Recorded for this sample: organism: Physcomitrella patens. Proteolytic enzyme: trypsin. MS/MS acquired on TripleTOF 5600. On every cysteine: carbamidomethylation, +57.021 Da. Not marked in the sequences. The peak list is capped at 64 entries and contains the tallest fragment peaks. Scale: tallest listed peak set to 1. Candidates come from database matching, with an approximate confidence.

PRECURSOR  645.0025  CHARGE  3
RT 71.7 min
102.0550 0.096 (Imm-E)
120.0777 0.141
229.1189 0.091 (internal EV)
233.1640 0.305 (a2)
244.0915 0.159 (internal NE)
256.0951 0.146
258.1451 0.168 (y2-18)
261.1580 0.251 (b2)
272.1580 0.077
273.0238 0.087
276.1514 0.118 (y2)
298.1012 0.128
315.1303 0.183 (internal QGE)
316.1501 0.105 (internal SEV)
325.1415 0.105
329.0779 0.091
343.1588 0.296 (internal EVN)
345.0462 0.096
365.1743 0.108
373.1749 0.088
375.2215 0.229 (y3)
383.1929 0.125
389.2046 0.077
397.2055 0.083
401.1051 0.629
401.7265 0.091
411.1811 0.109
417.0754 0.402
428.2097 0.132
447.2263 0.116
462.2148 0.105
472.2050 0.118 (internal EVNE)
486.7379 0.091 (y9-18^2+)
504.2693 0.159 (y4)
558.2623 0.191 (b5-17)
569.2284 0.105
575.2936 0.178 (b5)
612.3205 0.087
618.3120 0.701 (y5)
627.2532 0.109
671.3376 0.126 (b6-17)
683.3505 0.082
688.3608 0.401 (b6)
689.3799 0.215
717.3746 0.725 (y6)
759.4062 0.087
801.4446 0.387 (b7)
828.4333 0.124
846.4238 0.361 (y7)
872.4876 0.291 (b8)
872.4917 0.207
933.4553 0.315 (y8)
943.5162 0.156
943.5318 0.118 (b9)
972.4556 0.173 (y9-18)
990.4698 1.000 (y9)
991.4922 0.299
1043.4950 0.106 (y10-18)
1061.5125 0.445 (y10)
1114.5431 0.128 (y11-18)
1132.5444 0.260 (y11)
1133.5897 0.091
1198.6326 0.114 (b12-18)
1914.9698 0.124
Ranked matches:
1. FLQGEIIAAGSEVNEVEK - 0.99
Modified residues: none
Precursor mass error: +0.9 ppm
Bond coverage: 13 of 17
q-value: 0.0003
Neutral mass: 1931.986 Da